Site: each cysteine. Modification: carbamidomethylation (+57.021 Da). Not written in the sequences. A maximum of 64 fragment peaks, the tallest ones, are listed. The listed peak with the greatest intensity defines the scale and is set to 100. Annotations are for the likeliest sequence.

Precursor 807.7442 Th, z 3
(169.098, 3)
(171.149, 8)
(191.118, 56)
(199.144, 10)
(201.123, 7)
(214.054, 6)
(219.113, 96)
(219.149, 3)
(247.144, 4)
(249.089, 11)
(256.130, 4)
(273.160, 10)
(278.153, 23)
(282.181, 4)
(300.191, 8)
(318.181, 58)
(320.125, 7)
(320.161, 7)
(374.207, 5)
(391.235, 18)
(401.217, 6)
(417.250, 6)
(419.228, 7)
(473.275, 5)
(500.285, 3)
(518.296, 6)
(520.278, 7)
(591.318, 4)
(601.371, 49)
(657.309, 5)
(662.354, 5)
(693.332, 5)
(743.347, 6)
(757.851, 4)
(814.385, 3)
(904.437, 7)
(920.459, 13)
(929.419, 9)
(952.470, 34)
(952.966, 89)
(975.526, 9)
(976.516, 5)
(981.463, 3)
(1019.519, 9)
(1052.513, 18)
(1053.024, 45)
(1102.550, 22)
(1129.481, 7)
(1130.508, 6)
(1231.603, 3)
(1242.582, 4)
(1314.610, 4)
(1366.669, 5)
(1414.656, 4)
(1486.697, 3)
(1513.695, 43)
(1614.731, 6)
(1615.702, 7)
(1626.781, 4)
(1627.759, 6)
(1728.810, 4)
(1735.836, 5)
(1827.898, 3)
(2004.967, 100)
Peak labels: 278.153 y2, 391.235 y3, 520.278 y4, 591.318 y5, 662.354 y6, 975.526 y9, 1735.836 y16, 952.470 y18 2+, 2004.967 y19, 1052.513 y20 2+, 219.113 b2, 318.181 b3, 417.250 b4, 518.296 b5, 374.207 y3-NH3, 500.285 b5-H2O, 191.118 a2, 169.098 int. PA, 171.149 int. VV-CO, 199.144 int. VV, 201.123 int. VT, 219.149 int. FV-CO, 247.144 int. FV, 256.130 int. PAS, 282.181 int. VVT-H2O, 300.191 int. VVT
Candidate sequences:
#1 AFVVTPASMSSRPDAEIAAEIMK - 99%
Formula: C105H173N27O34S2
Bond coverage: 11 of 22
Source protein: Phenylacetyl-CoA ligase (SMACR_01356, A0A8S8ZUW7)
Protein's organism: Sordaria macrospora
Likely also present: TM[+15.9949]AFEVGM[+15.9949]DPPFLK [z=2] - 249.089 b2, 320.125 b3, 601.371 y5, 920.459 y8, 1019.519 y9, 1366.669 y12, 1513.695 y13

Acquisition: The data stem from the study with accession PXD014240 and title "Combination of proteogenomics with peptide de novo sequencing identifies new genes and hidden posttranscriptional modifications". Species sampled: Sordaria macrospora. Sample details: strain: R19027 (wild type); genotype: wild type; genome: PRJNA391581; material: mycelium; time: 7 days; medium: BMM liquid medium; method: trypsin digestion, pH 8. The protease here was trypsin.